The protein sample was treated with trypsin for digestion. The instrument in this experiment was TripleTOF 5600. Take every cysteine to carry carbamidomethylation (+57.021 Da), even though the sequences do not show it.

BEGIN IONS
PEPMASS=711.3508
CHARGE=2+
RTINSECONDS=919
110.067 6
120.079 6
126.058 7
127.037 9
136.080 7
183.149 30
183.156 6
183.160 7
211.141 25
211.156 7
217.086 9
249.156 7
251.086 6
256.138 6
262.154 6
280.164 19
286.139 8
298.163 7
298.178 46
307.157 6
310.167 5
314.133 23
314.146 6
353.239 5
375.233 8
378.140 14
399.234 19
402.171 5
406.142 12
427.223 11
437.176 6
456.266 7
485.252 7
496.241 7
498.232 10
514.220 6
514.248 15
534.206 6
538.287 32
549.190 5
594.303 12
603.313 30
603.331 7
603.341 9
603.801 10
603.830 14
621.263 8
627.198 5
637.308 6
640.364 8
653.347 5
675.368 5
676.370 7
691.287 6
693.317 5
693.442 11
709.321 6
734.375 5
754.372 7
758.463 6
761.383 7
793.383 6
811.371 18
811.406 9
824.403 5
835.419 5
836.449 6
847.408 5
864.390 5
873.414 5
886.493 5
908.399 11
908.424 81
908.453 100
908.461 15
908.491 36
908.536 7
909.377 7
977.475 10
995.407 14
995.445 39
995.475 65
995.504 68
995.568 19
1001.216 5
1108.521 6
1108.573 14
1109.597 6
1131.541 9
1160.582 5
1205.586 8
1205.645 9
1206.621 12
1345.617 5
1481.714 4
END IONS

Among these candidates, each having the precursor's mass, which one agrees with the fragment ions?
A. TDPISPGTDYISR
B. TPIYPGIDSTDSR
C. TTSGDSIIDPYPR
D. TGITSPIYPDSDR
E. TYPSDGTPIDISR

It's A: TDPISPGTDYISR.

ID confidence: 0.90
Fragment assignments:
217.09	b2
262.15	y2
286.14	a3
298.18	internal PIS
314.13	b3
375.23	y3
427.22	b4
496.24	b5-H2O
514.25	b5
594.30	y11-H2O++
603.31	y11++
754.37	y6
793.38	y7-H2O
811.41	y7
908.45	y8
977.48	y9-H2O
995.48	y9
1108.57	y10